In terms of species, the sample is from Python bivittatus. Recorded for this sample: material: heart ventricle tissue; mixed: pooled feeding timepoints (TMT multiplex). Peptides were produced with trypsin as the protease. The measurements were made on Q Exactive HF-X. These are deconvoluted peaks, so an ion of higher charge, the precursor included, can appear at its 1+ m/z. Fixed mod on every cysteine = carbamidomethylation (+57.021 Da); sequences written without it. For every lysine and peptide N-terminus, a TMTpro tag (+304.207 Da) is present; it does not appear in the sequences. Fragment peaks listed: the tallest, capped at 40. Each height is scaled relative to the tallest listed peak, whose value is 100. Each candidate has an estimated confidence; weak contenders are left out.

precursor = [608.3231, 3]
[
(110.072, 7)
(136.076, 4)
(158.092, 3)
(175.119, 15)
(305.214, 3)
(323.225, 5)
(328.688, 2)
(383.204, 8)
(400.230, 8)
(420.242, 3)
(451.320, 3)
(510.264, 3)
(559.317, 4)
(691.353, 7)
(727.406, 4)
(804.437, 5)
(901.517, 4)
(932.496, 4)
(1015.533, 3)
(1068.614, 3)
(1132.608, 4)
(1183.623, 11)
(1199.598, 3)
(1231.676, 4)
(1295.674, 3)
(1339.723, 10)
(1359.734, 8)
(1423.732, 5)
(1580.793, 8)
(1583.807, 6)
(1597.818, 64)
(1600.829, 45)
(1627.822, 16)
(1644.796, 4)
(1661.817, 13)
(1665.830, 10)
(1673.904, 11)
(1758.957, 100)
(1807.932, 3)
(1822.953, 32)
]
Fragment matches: 136.076 = immonium Y, 158.092 = y1-NH3, 175.119 = y1, 305.214 = tag ion, 328.688 = b3-NH3(2+), 383.204 = y4-NH3, 400.230 = y4, 420.242 = b1, 510.264 = b6(2+), 559.317 = b2-NH3, 691.353 = y6, 727.406 = b4-NH3, 804.437 = y7, 932.496 = y8, 1015.533 = y9-CH4SO, 1068.614 = b7-CH4SO, 1132.608 = b7, 1183.623 = y11-CH4SO, 1231.676 = b8-CH4SO, 1295.674 = b8, 1339.723 = y12-CH4SO, 1359.734 = b9-CH4SO, 1423.732 = b9, 1822.953 = prec
Peptide candidates:
1. DRPAM(ox)QLYQPGAR - 0.99
Chemical formula: C72[13C]7H128N22[15N]2O23S | Calculated monoisotopic mass: 1821.9480 Da | Mass error: -0.3 ppm | Intensity explained: 34% | Bonds covered: 7 of 12 | Species: Python bivittatus | Neutral mass: 1821.947 Da